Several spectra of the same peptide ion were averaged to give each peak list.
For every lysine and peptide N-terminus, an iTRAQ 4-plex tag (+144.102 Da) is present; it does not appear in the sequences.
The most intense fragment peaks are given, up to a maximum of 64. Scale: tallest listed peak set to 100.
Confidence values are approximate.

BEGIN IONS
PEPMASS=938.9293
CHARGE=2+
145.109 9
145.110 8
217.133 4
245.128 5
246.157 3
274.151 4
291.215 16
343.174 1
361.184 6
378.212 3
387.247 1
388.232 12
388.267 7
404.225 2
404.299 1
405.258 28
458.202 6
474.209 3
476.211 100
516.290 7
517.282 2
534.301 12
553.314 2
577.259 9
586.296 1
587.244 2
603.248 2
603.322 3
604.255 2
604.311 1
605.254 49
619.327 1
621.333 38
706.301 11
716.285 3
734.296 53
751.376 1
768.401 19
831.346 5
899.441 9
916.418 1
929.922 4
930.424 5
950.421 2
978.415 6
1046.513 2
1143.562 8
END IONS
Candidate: ESDEEPFMFSENK
Estimated confidence: 99%
Formula: C76[13C]6H121N17[15N]2O29S
Theoretical neutral mass: 1875.8440 Da
Explained intensity: 93%
Ions assigned:
mz,ion
145.109,cleaved tag
217.133,internal PF-CO
245.128,internal PF
246.157,a1+
274.151,b1+
291.215,y1+
343.174,b2-H2O+
361.184,b2+
387.247,y2-H2O+
388.232,y2-NH3+
405.258,y2+
458.202,b3-H2O+
476.211,b3+
516.290,y3-H2O+
534.301,y3+
577.259,a4+
587.244,b4-H2O+
603.322,y4-H2O+
604.311,y4-NH3+
605.254,b4+
621.333,y4+
706.301,a5+
716.285,b5-H2O+
734.296,b5+
751.376,y5-NH3+
768.401,y5+
831.346,b6+
899.441,y6+
929.922,precursor-H2O++
930.424,precursor-NH3++
950.421,a7+
978.415,b7+
1046.513,y7+
1143.562,y8+

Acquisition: Sample organism: Plasmodium falciparum. MS2 fragmentation method: HCD.